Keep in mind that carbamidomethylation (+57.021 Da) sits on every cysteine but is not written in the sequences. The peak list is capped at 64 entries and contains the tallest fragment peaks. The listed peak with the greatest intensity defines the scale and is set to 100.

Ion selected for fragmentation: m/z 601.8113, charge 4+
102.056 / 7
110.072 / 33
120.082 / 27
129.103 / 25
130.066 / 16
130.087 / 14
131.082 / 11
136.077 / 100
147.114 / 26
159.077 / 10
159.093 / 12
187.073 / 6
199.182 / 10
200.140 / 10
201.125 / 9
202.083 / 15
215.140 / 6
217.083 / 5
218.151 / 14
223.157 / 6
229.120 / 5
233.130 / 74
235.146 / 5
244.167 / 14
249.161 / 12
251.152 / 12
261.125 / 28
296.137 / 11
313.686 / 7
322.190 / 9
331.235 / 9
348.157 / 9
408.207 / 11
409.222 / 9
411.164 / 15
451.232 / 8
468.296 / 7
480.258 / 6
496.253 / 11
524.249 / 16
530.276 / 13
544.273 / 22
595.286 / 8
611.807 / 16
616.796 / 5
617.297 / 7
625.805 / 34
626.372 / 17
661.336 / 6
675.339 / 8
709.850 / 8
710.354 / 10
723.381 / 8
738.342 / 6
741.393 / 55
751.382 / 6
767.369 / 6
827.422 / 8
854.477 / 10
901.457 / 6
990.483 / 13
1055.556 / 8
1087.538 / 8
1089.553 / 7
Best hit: PYSSGGPRVWYVSNIDGTHIAK
Est. probability: 0.99
Theoretical neutral mass: 2403.1971 Da; Bond coverage: 13 of 21; Source protein: Glucose-6-phosphate isomerase (GPI, P06744); Protein positions: 173-194; Neutral mass: 2403.216 Da; Residues the ladder does not order: P1-Y2, S4-V9, S13-N14, G17-T18
Peak assignments: 110.072 [imm(H)], 129.103 [y1-H2O], 130.087 [y1-NH3], 131.082 [internal-GT-CO], 136.077 [imm(Y)], 147.114 [y1], 159.077 [internal-GT], 159.093 [imm(W)], 200.140 [y2-H2O], 201.125 [y2-NH3], 202.083 [internal-SN], 218.151 [y2], 223.157 [internal-HI-CO], 229.120 [internal-ID], 233.130 [a2], 251.152 [internal-HI], 261.125 [b2], 296.137 [internal-GTH], 313.686 [y6 2+], 322.190 [internal-HIA], 331.235 [y3], 348.157 [b3], 409.222 [internal-GTHI], 411.164 [internal-DGTH], 451.232 [b9 2+], 468.296 [y4], 544.273 [b10 2+], 616.796 [b11-H2O 2+], 617.297 [b11-NH3 2+], 625.805 [b11 2+], 675.339 [b12 2+], 709.850 [b13-H2O 2+], 710.354 [b13-H2O 2+ iso1], 723.381 [y7-H2O], 741.393 [y7], 767.369 [b14-NH3 2+], 854.477 [y8], 901.457 [b9], 1055.556 [y10], 1087.538 [b10]

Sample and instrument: Origin (species): Homo sapiens. The sample: method: Q Exactive, LC-MS/MS. The proteins were cleaved with trypsin. The data were collected using HCD fragmentation.